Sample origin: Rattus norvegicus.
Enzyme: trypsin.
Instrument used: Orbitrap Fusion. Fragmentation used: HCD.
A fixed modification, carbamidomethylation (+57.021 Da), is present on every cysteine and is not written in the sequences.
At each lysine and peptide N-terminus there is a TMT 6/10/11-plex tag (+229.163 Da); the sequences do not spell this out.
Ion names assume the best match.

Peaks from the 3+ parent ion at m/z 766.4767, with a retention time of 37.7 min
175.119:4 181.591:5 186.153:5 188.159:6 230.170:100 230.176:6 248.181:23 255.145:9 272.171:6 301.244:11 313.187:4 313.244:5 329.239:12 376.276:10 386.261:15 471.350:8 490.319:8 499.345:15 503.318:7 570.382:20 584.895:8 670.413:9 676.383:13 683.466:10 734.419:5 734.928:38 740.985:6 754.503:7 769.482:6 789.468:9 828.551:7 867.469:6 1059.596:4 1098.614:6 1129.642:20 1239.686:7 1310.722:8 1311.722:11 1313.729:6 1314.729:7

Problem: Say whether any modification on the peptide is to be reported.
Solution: No reportable modification.

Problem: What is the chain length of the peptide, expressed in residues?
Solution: Number of residues: 17.

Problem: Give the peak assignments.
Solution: 376.276 y1; 490.319 y2; 676.383 y4; 789.468 y5; 1129.642 y9; 329.239 b1; 386.261 b2; 499.345 b3; 570.382 b4; 683.466 b5; 754.503 b6; 584.895 b8^2; 301.244 a1; 471.350 a3; 313.187 int. ALAG; 230.170 tag ion

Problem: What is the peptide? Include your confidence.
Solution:
1) VGIALAGKPSGVIGENK: 99%

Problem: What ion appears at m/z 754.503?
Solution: The annotation at m/z 754.503 is b6, which stands for the first 6 residues (VGIALA), charge 1+.

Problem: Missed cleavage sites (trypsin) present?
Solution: It has none.

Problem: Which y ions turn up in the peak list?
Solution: y1, y2, y4, y5 and y9.